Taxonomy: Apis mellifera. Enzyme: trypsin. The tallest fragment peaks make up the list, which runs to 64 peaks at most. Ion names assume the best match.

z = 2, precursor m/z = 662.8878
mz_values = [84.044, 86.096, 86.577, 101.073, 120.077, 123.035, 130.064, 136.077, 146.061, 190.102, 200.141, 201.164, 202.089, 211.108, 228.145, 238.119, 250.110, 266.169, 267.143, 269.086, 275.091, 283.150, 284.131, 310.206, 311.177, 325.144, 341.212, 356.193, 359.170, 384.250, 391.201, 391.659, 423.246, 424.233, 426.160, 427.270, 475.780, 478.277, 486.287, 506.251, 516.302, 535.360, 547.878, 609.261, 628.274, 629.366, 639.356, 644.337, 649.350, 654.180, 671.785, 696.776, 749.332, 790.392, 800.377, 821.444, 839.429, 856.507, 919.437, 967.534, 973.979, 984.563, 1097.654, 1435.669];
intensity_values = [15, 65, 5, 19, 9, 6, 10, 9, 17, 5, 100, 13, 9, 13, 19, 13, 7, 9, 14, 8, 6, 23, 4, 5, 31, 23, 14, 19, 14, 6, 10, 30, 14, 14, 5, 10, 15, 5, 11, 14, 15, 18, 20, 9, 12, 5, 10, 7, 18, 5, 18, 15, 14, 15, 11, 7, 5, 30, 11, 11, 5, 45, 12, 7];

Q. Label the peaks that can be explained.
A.
ion	m/z
y4	516.302
y5 +L	629.366
y7 +NI	856.507
y8 +Q	984.563
y9 +I	1097.654
b3 +NII	341.212
y8-NH3	967.534
b2-NH3	211.108
a2	200.141
int IQN	356.193
Imm-Q-NH3	84.044
Imm-L/I	86.096
Imm-Q	101.073

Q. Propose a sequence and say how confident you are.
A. NIIQNILNLNR, confident, 99%

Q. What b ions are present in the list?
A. b3.

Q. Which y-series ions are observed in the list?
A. y4, y5, y7, y8 and y9.